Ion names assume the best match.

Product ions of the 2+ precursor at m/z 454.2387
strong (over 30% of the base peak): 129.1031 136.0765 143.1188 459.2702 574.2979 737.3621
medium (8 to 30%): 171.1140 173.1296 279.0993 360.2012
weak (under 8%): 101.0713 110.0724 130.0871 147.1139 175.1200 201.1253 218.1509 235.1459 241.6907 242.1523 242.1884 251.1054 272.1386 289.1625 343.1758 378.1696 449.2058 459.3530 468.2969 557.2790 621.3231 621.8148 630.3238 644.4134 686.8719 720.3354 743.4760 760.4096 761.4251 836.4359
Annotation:
737.3621 y6+
143.1188 a2+
574.2979 y5+
136.0765 immonium Y
459.2702 y4+
171.1140 b2+
360.2012 y3+
279.0993 YD internal
175.1200 y1+
251.1054 YD-CO internal
272.1386 y2-NH3+
289.1625 y2+
378.1696 VYD internal
720.3354 y6-NH3+
836.4359 y7+
449.2058 b4+
343.1758 y3-NH3+
Best match: AVYDVANR (high, 99%)
Calculated monoisotopic mass: 906.4559 Da | Mass error: +7.6 ppm | Share of listed intensity explained: 75% | Bonds covered: 7 of 7 | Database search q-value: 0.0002 | Protein: (Fe-S)-binding protein (C3Y92_01880, A0A4P6HGJ0) | Neutral mass: 906.463 Da | Order not fixed by the main ion series: none

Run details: Experimental condition: material: cells; genotype: wild type; treatment: electron donor: ethanol; dose: 20 mM; medium: sulfate basal medium with cobalt and vitamin B12; time: mid-exponential phase. The proteins were cleaved with trypsin. Data were collected with HCD fragmentation on Orbitrap Exploris 480.